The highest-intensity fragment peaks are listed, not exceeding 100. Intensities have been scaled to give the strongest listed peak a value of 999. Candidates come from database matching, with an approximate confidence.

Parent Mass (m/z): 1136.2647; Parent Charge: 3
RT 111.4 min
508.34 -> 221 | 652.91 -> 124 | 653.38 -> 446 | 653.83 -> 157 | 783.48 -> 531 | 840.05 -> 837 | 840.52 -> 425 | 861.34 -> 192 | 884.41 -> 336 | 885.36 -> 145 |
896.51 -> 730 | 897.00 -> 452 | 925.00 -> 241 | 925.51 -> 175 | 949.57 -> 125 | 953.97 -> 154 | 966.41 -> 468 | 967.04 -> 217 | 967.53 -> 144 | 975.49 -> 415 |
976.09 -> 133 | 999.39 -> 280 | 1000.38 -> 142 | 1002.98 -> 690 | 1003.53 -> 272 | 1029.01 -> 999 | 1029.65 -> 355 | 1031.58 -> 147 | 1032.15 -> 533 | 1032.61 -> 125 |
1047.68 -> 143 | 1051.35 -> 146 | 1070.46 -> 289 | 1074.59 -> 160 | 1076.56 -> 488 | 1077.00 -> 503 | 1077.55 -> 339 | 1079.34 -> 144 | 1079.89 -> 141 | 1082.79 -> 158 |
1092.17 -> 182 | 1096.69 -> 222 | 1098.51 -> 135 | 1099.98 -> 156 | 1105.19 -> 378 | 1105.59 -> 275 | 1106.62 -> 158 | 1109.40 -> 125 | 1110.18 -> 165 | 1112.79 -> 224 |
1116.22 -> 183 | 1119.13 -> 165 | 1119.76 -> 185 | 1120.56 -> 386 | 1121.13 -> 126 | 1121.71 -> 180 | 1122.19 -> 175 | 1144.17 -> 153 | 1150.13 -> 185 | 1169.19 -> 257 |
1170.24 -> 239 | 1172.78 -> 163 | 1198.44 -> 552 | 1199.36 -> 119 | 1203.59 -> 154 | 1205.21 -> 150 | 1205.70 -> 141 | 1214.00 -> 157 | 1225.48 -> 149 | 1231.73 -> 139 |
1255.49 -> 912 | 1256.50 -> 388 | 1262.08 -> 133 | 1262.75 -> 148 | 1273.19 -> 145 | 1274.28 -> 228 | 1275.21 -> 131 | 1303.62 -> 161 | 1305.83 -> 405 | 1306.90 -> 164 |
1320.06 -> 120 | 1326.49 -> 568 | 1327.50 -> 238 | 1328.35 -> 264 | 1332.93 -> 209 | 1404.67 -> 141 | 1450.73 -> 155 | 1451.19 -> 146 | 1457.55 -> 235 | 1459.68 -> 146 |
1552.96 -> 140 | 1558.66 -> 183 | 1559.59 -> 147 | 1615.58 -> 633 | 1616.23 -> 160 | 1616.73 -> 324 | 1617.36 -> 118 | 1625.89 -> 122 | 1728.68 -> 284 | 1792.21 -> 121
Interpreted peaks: 884.41 = y6 | 999.39 = y7 +D | 1070.46 = y8 +A | 1198.44 = y10 +GA | 1255.49 = y11 +G | 1326.49 = y12 +A | 1457.55 = y13 +M | 1558.66 = y14 +T | 1615.58 = y15 +G | 1728.68 = y16 +L | 1002.98 = y18++ +YL | 1051.35 = y19++ +P | 949.57 = b3 +(tmtpro)-K(tmtpro)VI | 1305.83 = b6 +EIN | 653.38 = b6++ | 783.48 = b8++ +PY | 840.05 = b9++ +L | 1792.21 = b10 +L | 896.51 = b10++ | 925.00 = b11++ +G | 975.49 = b12++ +T | 1077.00 = b14++ +MA | 1105.19 = b15++ +G | 1169.19 = b17++ +GA | 1262.08 = b19++ +AD | 1032.15 = b13-H2O++ | 885.36 = y6 13C | 1000.38 = y7 13C | 1199.36 = y10 13C | 1256.50 = y11 13C | 1306.90 = b6 13C | 1327.50 = y12 13C | 1559.59 = y14 13C
Best hit: (tmtpro)-K(tmtpro)VIEINPYLLGTMAGGAADC(cam)SFWER
How sure: almost certain
Molecular formula: C141[13C]14H242N34[15N]4O43S2 | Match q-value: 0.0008 | Measured neutral mass: 3405.772 Da | Order not fixed by the main ion series: K1-I3, E4-N6, G16-A17, C20-R25

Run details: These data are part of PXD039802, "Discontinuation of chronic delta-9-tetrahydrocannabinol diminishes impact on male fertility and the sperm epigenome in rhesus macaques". Species sampled: Macaca mulatta. Sample details: run type: fraction series; material: seminal fluid; mixed conditions: pre-THC, moderate THC, heavy THC and post-discontinuation samples plus pooled reference. enzyme=trypsin. The peptides were measured on Orbitrap Fusion. Expect fragment mass errors of up to 0.5 m/z.